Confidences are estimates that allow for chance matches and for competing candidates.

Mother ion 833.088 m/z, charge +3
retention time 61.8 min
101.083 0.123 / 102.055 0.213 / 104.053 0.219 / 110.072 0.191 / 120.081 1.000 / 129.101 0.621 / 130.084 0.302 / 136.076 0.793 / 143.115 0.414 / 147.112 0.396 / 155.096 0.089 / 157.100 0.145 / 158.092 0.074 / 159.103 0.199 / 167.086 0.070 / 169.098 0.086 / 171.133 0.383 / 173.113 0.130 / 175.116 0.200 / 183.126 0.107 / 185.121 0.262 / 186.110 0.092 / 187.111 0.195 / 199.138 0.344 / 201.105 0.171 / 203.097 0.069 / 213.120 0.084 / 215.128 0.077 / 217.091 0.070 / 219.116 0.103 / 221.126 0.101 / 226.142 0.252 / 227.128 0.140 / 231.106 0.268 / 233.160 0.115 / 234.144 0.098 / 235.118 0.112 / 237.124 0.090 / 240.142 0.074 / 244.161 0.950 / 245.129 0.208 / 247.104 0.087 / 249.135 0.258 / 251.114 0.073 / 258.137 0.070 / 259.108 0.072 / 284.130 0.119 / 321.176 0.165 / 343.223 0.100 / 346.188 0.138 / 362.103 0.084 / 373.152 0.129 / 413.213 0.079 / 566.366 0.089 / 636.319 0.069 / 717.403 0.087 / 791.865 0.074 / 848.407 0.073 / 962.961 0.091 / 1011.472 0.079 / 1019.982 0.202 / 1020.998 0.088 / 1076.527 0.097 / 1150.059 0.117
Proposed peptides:
  VVFLNTQLC[+119.0041]QFRPDAFGGLPR (confidence 35%)
Measured neutral mass: 2496.242 Da
Peak annotations: 175.116 is y1, 717.403 is y7, 791.865 is y13++, 848.407 is y14++, 962.961 is y16++, 1019.982 is y17++, 1076.527 is y18++, 1150.059 is y19++, 158.092 is y1-NH3, 1011.472 is y17-NH3++, 120.081 is immonium F

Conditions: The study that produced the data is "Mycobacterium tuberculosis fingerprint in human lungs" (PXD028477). Species listed for the study: Homo sapiens and Mycobacterium tuberculosis H37Rv. Sample details: material: exhaled breath condensate; extract: total protein, trypsin digest. Proteins were subjected to digestion with trypsin. Instrument | Q Exactive HF-X.